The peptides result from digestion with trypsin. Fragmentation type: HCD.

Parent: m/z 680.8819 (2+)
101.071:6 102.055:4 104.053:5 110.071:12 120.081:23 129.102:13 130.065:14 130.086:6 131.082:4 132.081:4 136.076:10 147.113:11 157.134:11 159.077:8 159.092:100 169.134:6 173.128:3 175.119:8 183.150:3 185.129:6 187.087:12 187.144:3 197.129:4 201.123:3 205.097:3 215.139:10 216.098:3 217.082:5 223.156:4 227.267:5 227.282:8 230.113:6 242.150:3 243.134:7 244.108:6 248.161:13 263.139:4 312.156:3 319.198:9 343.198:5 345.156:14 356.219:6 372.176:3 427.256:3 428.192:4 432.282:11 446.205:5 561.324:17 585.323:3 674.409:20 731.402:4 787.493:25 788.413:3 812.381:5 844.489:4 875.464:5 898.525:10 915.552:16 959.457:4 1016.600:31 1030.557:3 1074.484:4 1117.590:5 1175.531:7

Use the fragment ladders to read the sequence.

In neutral form, the 2+ precursor at m/z 680.8819 has a mass of 1359.749 Da.

The y-ion series, read from the C-terminus, with a start of 19.018 (water plus a proton):
y1 147.113: +128.095 = K
y2 248.161: +101.048 = T
y3 319.198: +71.037 = A
y4 432.282: +113.084 = L/I
y5 561.324: +129.042 = E
y6 674.409: +113.085 = L/I
y7 787.493: +113.084 = L/I
y8 915.552: +128.059 = Q
y9 1016.600: +101.048 = T
Whole peptide (MH+) minus the last y ion: 344.16 = a gap of unknown composition

b series, read from the N-terminus, beginning at a proton (1.007):
b2 159.077: +158.070 = tentatively A + S, or G + T, order unknown
b3 345.156: +186.079 = W
b4 446.205: +101.049 = T

The steps fix {158.070}WTQLLELATK, where a mass stands for residues that they leave open. L stands for leucine or isoleucine, which have the same mass.

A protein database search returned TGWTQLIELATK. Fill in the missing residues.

TG weighs 158.069, for the gap of 158.070.
Peptide mass: 1359.740 Da (calculated).

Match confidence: secure, 99%
Assigned peaks: 101.071: immonium Q; 102.055: immonium E; 129.102: y1-H2O; 130.086: y1-NH3; 131.082: a2; 147.113: y1; 157.134: int. LA-CO; 159.077: b2; 159.092: immonium W; 185.129: int. LA; 215.139: int. IE-CO; 230.113: int. TQ; 242.150: int. QL; 243.134: int. IE; 244.108: int. GW; 248.161: y2; 319.198: y3; 343.198: int. TQL; 345.156: b3; 356.219: int. LIE; 427.256: int. IELA; 428.192: b4-H2O; 432.282: y4; 446.205: b4; 561.324: y5; 674.409: y6; 787.493: y7; 898.525: y8-NH3; 915.552: y8; 1016.600: y9